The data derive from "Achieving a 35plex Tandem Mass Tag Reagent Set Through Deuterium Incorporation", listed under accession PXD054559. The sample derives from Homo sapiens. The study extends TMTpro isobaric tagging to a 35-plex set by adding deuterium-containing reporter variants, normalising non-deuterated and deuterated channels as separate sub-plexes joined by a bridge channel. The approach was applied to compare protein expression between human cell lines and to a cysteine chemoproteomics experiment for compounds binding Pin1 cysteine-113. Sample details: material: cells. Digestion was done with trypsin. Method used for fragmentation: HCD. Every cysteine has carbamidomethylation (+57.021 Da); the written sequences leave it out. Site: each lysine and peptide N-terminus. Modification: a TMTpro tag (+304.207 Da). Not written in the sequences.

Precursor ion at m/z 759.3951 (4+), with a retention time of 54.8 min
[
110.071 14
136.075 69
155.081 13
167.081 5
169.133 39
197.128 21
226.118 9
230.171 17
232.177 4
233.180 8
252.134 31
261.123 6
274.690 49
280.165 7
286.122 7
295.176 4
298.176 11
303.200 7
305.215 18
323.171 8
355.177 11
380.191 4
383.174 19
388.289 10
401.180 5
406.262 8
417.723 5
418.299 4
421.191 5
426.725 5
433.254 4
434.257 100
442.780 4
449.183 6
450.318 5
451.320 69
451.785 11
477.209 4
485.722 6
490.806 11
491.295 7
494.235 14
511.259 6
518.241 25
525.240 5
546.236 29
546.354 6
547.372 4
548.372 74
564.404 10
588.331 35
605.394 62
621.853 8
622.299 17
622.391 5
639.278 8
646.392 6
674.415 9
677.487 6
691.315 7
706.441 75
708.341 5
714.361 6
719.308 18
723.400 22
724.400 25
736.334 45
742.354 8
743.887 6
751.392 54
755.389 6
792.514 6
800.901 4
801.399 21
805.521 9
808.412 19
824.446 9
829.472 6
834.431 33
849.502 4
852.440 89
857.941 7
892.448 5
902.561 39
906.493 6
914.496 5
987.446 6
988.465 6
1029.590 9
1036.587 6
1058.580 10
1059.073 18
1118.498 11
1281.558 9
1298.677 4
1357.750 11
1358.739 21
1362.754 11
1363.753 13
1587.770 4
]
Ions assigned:
y1+ 451.320
y2+ 548.372
y2++ 274.690
y3+ 605.394
y3++ 303.200
y4+ 706.441
y6+ 902.561
y6++ 451.785
y11++ 724.400
b1+ 434.257
b3+ 588.331
b4+ 751.392
b5+ 852.440
b13+ 1587.770
y6-H2O++ 442.780
b5-H2O+ 834.431
a1+ 406.262
a4+ 723.400
a5+ 824.446
int. PG 155.081
int. PV-CO 169.133
int. PV 197.128
int. PGA 226.118
int. PPG 252.134
int. YP 261.123
int. PVT-H2O 280.165
int. PGM 286.122
int. PVT 298.176
int. PPGA 323.171
int. PPGAG 380.191
int. PPGM 383.174
int. PGMY 449.183
int. PPGAGN 494.235
int. PGAGNQ 525.240
int. PPGMY 546.236
imm Y 136.075
intact tag 305.215
Top candidate: EPGYTPPGAGNQNPPGMYPVTGPK - 0.90
Monoisotopic mass: 3033.5515 Da
Mass error: -0.1 ppm
Bond coverage: 10 of 23
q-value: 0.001
Source protein: Lipoma-preferred partner (LPP, Q93052)
Residues: 329-352